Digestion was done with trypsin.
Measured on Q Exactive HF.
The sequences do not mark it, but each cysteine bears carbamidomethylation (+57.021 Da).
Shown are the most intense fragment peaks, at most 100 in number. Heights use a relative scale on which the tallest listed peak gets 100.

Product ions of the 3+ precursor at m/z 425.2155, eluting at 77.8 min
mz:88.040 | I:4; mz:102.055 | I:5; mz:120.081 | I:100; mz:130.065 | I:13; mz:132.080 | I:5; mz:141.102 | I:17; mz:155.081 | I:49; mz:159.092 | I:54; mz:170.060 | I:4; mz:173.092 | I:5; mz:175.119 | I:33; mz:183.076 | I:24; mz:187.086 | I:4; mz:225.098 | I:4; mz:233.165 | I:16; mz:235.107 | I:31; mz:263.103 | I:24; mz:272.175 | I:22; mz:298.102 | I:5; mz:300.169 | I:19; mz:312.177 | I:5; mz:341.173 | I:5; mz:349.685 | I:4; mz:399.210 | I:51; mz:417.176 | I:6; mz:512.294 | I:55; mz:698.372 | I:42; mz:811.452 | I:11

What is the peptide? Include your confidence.
EADFLWISHR
Match probability: 99%
Alternatives: none close

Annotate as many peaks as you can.
175.119 -> y1; 312.177 -> y2; 399.210 -> y3; 512.294 -> y4; 698.372 -> y5; 811.452 -> y6; 341.173 -> y5-NH3²⁺; 183.076 -> b2-H2O; 298.102 -> b3-H2O; 102.055 -> a1; 173.092 -> a2; 225.098 -> internal SH; 235.107 -> internal DF-CO; 263.103 -> internal DF; 272.175 -> internal LW-CO; 300.169 -> internal LW; 88.040 -> immonium D; 120.081 -> immonium F; 159.092 -> immonium W

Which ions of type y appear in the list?
y1, y2, y3, y4, y5 and y6.

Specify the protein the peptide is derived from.
Rieske 2Fe-2S domain-containing protein (PWF71_08090, A0AAJ6ASS0, Microbacterium maritypicum), residues 51 to 60 (other genes whose proteins hold it: 2).